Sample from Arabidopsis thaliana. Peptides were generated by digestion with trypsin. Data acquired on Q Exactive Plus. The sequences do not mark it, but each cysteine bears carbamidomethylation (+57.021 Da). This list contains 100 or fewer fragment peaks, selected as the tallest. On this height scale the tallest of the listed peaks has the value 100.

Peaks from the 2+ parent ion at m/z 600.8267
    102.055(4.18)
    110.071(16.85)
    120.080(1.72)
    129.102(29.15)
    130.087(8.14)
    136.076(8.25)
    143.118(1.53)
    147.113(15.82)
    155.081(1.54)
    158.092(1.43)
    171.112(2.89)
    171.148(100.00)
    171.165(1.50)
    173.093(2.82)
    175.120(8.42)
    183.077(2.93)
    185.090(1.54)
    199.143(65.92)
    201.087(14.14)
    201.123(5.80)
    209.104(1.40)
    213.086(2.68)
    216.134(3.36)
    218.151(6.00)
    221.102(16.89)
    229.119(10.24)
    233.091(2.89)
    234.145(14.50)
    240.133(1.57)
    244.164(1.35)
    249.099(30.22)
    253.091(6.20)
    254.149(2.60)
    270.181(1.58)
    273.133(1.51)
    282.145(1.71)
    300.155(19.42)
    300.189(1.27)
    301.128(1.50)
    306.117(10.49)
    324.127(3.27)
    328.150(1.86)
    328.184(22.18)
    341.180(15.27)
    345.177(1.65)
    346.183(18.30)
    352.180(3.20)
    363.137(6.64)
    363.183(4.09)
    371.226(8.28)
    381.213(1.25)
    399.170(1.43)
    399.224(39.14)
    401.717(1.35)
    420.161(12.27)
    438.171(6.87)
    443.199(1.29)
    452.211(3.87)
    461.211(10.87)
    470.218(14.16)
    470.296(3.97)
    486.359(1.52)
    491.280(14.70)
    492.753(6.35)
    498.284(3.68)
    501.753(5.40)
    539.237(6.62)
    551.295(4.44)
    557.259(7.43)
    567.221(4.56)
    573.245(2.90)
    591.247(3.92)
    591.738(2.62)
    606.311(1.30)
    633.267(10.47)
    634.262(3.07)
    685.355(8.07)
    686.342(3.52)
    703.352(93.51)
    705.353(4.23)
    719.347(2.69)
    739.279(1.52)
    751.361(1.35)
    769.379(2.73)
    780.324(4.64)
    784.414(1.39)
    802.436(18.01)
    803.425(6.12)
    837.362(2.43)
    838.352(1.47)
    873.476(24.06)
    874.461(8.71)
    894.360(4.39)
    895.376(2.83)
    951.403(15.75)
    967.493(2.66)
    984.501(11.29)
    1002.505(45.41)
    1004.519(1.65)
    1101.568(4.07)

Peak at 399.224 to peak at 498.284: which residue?
The match is valine (V): gap 99.060, residue mass 99.068.

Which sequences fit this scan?
VVEAVPDKESK - 0.99

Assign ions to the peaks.
102.06: imm(E) | 129.10: y(1)-H2O+ | 130.09: y(1)-NH3+ | 143.12: int(AV-CO) | 147.11: y(1)+ | 171.11: int(AV) | 171.15: a(2)+ | 173.09: int(EA-CO) | 183.08: int(EA-H2O) | 185.09: int(PD-CO) | 199.14: b(2)+ | 201.09: int(EA) | 201.12: int(VE-CO) | 213.09: int(PD) | 216.13: y(2)-H2O+ | 229.12: int(VE) | 234.15: y(2)+ | 282.15: int(VEA-H2O) | 300.16: int(VEA) | 300.19: a(3)+ | 328.18: b(3)+ | 341.18: int(PDK) | 345.18: y(3)-H2O+ | 352.18: y(6)++ | 363.18: y(3)+ | 371.23: a(4)+ | 381.21: b(4)-H2O+ | 399.22: b(4)+ | 401.72: y(7)++ | 470.22: int(PDKE) | 470.30: a(5)+ | 491.28: y(4)+ | 492.75: y(9)-H2O++ | 498.28: b(5)+ | 501.75: y(9)++ | 551.30: y(10)++ | 606.31: y(5)+ | 685.36: y(6)-H2O+ | 686.34: y(6)-NH3+ | 703.35: y(6)+ | 784.41: y(7)-H2O+ | 802.44: y(7)+ | 873.48: y(8)+ | 967.49: b(9)+ | 984.50: y(9)-H2O+ | 1002.51: y(9)+ | 1101.57: y(10)+

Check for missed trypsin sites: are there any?
1: after K8.